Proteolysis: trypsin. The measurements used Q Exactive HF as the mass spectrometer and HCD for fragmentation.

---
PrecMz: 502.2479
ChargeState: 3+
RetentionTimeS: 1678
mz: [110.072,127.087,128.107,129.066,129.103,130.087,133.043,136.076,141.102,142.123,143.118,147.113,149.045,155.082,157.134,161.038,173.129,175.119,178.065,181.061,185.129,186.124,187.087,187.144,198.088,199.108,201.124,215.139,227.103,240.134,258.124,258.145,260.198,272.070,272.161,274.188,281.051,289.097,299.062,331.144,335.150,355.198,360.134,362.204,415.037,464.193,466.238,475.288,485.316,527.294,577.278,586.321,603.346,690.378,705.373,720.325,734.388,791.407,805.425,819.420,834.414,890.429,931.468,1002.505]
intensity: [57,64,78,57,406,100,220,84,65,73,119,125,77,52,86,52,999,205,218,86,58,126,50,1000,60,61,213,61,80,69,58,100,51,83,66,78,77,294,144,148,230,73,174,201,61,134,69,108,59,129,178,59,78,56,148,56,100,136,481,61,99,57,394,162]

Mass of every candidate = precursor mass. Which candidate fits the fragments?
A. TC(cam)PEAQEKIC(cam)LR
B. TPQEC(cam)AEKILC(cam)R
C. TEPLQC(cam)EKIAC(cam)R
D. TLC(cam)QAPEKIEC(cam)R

D
b and y ion matches: 1 for A, 3 for B, 2 for C and 10 for D.

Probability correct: 99%
Assigned peaks: 133.04: Imm-C(cam); 175.12: y1; 187.14: a2; 215.14: b2; 335.15: y2; 355.20: int PEK; 360.13: int C(cam)QA; 464.19: y3; 466.24: y7 2+; 577.28: y4; 705.37: y5; 834.41: y6; 931.47: y7; 1002.51: y8